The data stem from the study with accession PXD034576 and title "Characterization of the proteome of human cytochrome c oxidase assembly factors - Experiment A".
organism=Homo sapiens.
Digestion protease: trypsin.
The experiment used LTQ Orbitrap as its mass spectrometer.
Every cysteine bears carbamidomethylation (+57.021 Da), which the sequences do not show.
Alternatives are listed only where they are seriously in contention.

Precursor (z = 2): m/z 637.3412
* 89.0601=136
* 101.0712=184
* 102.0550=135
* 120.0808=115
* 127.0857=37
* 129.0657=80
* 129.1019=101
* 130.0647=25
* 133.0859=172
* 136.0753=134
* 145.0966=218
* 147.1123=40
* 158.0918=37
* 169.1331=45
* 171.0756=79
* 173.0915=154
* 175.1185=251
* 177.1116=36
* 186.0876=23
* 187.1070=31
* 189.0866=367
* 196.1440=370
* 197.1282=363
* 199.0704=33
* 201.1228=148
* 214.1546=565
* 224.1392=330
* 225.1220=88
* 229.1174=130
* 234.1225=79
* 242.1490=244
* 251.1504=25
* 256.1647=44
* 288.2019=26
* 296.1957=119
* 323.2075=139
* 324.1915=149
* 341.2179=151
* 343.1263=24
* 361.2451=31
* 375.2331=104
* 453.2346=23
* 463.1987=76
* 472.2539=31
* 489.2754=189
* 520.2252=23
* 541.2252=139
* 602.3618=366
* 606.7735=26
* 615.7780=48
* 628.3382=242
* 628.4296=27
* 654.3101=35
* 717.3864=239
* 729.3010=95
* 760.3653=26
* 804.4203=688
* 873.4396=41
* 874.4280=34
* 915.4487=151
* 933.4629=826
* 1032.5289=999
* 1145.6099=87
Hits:
#1 QLVESDINSLR: 99%
Modified residues: none; Elemental formula: C53H92N16O20; Error: +0.4 ppm; Bond coverage: 10 of 10; Protein: Keratin, type I cuticular Ha3-II (KRT33B, Q14525); Protein positions: 153-163; Observed mass: 1272.668 Da
Fragment annotation: a1 = 101.07; immonium E = 102.06; y1-17 = 158.09; y1 = 175.12; int SL = 201.12; a2 = 214.15; b2-18 = 224.14; b2-17 = 225.12; int VE = 229.12; b2 = 242.15; y2 = 288.20; b3-18 = 323.21; b3-17 = 324.19; b3 = 341.22; y3 = 375.23; b4-17 = 453.23; y4-17 = 472.25; y4 = 489.28; y5 = 602.36; precursor-18^2 = 628.34; b6-18 = 654.31; y6 = 717.39; y7 = 804.42; y8-18 = 915.45; y8 = 933.46; y9 = 1032.53; y10 = 1145.61